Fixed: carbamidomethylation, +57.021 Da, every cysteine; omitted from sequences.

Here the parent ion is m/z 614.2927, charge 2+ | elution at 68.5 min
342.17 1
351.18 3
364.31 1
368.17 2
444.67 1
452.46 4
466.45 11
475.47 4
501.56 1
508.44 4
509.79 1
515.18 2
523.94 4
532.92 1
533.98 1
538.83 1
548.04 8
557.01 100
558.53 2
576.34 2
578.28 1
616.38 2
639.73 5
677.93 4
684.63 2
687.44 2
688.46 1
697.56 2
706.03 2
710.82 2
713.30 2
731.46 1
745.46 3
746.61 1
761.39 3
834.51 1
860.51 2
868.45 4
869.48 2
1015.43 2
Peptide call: DPFSRKEWY [99%]
Mods: none
Molecular formula: C58H78N14O16
Monoisotopic mass: 1226.5720 Da
Explained intensity: 59%
Backbone bonds with an ion: 4 of 8
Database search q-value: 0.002
Source protein: Small ribosomal subunit protein eS1B (rps102, O94438)
Protein's organism: Schizosaccharomyces pombe
Measured neutral mass: 1226.571 Da
Order not fixed by the main ion series: S4-W8
Explained peaks: y6 at 868.45; y7^2 at 508.44; y8^2 at 557.01; b8^2 at 523.94; y2-NH3 at 351.18; y6 13C at 869.48

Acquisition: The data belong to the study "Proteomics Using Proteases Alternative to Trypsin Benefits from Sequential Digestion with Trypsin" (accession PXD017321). Taxonomy: Schizosaccharomyces pombe OY26. Sample details: strain: oy26; material: whole cell lysate; extract: in-gel digest with AspN. Proteins were proteolysed with Asp-N. The fragmentation method was CID, and the measurements were made on LTQ Orbitrap Elite. Fragment masses are of low resolution, good to about 0.5 m/z.